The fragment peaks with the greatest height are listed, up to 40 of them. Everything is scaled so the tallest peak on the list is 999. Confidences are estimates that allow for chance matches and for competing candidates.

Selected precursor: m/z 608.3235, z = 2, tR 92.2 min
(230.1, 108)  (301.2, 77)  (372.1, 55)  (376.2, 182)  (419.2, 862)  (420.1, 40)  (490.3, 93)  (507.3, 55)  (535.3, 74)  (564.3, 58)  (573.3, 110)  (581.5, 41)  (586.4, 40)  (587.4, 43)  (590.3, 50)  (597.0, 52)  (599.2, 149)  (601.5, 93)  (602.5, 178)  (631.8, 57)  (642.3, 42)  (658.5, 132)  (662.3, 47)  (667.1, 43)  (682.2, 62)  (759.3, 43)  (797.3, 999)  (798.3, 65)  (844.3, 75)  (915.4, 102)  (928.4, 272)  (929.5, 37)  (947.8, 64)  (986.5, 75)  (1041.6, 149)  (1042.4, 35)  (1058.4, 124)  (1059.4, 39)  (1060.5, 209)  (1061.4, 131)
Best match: [TMT6plex]-AAYFDMIR
Probability: 99%
Modified residues: a TMT 6/10/11-plex tag on the N-terminus | Elemental formula: C53[13C]4H87N12[15N]O14S | Calculated monoisotopic mass: 1214.6321 Da | Bond coverage: 7 of 7 | Organism: Homo sapiens | Neutral mass: 1214.632 Da
Peak annotations:
m/z 797.3: b5
m/z 419.2: y3
m/z 928.4: b6
m/z 599.2: precursor-H2O^2
m/z 1041.6: b7
m/z 915.4: y7
m/z 301.2: b1
m/z 844.3: y6
m/z 535.3: b3
m/z 798.3: b5+i
m/z 682.2: b4
m/z 372.1: b2
m/z 507.3: a3
m/z 420.1: y3+i
m/z 929.5: b6+i
m/z 1042.4: b7+i

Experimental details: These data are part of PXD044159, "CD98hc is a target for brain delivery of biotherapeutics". Species sampled: Homo sapiens. Proteins were cut into peptides with trypsin. For these measurements the instrument was Orbitrap Fusion and fragmentation was done by CID. Fragment m/z values are accurate only to about 0.5.